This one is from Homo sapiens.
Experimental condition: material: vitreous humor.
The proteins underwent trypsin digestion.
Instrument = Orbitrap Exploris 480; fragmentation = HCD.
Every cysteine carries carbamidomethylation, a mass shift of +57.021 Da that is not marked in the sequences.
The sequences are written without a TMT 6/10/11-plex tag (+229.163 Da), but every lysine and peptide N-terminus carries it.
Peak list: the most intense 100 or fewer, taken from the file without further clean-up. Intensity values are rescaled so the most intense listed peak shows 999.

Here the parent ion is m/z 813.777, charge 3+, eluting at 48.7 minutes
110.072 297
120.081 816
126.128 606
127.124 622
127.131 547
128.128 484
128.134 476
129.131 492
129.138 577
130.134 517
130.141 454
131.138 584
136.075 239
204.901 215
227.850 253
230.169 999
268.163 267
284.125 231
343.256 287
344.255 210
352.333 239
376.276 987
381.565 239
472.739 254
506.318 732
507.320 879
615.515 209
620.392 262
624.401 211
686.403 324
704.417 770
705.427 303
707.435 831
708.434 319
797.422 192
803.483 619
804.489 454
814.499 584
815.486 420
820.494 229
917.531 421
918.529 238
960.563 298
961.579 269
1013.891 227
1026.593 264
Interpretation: IYPTVNCQPLGM[Oxidation]ISLMK (prob. 0.99)
Modifications: oxidation on M12
Calculated monoisotopic mass: 2438.3141 Da
Bonds covered: 9 of 16
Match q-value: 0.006
Neutral mass: 2438.309 Da
Matched peaks: 126.128 (tag reporter) | 127.124 (tag reporter) | 127.131 (tag reporter) | 128.128 (tag reporter) | 128.134 (tag reporter) | 129.131 (tag reporter) | 129.138 (tag reporter) | 130.134 (tag reporter) | 130.141 (tag reporter) | 131.138 (tag reporter) | 136.075 (imm. Y) | 230.169 (tag ion) | 343.256 (b1) | 376.276 (y1) | 506.318 (b2) | 507.320 (y2) | 620.392 (y3) | 686.403 (b4-H2O) | 704.417 (b4) | 707.435 (y4) | 708.434 (y4 isotope) | 803.483 (b5) | 804.489 (b5 isotope) | 917.531 (b6) | 918.529 (b6 isotope)